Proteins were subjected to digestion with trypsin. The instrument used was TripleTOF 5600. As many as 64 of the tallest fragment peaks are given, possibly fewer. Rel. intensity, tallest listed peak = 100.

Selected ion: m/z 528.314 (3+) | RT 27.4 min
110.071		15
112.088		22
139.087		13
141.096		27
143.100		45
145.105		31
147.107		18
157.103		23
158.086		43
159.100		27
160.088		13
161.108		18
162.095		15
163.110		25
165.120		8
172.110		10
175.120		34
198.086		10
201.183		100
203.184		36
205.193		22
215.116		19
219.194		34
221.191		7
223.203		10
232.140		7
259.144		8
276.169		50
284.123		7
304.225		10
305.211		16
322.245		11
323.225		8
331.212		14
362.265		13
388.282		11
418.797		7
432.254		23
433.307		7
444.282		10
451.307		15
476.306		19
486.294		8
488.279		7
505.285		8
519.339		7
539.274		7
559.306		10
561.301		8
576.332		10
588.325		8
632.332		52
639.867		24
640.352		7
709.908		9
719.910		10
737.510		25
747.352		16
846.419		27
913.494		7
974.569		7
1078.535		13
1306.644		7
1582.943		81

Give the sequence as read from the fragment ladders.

The uncharged mass of the precursor at m/z 528.314 (3+) is 1581.920 Da.

In the y series, reading runs from the C-terminus and begins at water plus a proton (19.018):
y1 175.120: +156.102 = R
y2 232.140: +57.020 = G
y3 331.212: +99.072 = V
y4 432.254: +101.042 = T
y5 561.301: +129.047 = E
y6 632.332: +71.031 = A
y7 747.352: +115.020 = D
y8 846.419: +99.067 = V
End of the y ladder to MH+: 736.51 = K(+304.21) with the terminal +304.21

Matched peptide: [+304.2054]-K[+304.2054]VDAETVGR. Calculated mass: 1581.930 Da.

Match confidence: confident, 99%
Ion assignments: 175.120 = y1, 232.140 = y2, 331.212 = y3, 432.254 = y4, 561.301 = y5, 632.332 = y6, 747.352 = y7, 846.419 = y8, 737.510 = b1, 418.797 = b2 2+, 476.306 = b3 2+, 215.116 = y2-NH3, 305.211 = whole tag